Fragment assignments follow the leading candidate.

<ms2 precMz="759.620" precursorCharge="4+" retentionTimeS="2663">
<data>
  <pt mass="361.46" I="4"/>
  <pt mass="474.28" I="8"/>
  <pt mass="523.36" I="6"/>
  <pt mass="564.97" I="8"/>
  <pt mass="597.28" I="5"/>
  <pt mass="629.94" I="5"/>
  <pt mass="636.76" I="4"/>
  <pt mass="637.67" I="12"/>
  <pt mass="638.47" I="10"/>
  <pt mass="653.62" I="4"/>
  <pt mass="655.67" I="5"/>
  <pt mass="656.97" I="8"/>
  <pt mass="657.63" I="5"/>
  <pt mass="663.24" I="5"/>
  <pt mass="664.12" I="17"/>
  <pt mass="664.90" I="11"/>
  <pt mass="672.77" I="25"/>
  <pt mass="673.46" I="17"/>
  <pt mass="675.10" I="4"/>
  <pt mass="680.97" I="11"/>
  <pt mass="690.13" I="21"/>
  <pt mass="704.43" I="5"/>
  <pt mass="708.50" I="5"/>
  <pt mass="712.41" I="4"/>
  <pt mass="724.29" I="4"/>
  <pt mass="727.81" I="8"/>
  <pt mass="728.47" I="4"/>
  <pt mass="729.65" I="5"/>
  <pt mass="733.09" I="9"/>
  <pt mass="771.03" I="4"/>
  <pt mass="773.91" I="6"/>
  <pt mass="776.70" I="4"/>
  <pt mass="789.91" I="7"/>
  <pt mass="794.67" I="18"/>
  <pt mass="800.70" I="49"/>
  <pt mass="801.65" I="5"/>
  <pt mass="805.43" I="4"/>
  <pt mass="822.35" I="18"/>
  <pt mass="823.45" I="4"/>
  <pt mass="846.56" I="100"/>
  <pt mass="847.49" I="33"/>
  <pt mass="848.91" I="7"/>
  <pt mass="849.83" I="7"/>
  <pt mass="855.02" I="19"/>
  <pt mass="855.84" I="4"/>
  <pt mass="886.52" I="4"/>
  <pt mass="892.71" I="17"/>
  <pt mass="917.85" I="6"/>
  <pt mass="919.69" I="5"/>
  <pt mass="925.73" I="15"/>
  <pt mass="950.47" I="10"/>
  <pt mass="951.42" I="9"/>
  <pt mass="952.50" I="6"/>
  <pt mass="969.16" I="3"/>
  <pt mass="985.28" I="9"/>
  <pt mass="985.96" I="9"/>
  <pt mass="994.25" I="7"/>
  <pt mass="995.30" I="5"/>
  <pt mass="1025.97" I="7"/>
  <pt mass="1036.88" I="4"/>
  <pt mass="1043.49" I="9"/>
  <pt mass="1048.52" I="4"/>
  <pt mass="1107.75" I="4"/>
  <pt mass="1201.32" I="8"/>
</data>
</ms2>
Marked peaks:
474.28,y4
708.50,y6 +AY
822.35,y7 +N
950.47,y8 +Q
672.77,y12^2
846.56,b14^2
1043.49,b18^2
800.70,b21^3 +QNA
855.02,b22^3 +Y
892.71,b23^3 +I
925.73,b24^3 +V
805.43,y7-17
823.45,y7 13C
Matches: {"WTGRPTC[+57.0215]RDTSC[+57.0215]VNPPTVQNAYIVSR": 0.90}
Molecular formula: C128H203N41O41S2 | Monoisotopic mass: 3034.4502 Da | Explained intensity: 43% | From protein: Complement factor H (CFH, P08603) | Taxon: Homo sapiens | Observed mass: 3034.451 Da | Stretches of unproven order: W1-N14, P15-V18, S25-R26

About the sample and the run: The sample originates from Homo sapiens. Plasma immunodepleted of 14 abundant proteins (MARS-14), acetone precipitated, S-Trap trypsin digestion; nanoLC (125 min gradient, C18) on Orbitrap Elite, label-free quantification with MaxQuant. Experimental condition: material: blood plasma, immunodepleted of 14 abundant proteins. Protease: trypsin. Precursors were fragmented using CID; instrument: LTQ Orbitrap Elite. Expect fragment mass errors of up to 0.5 m/z.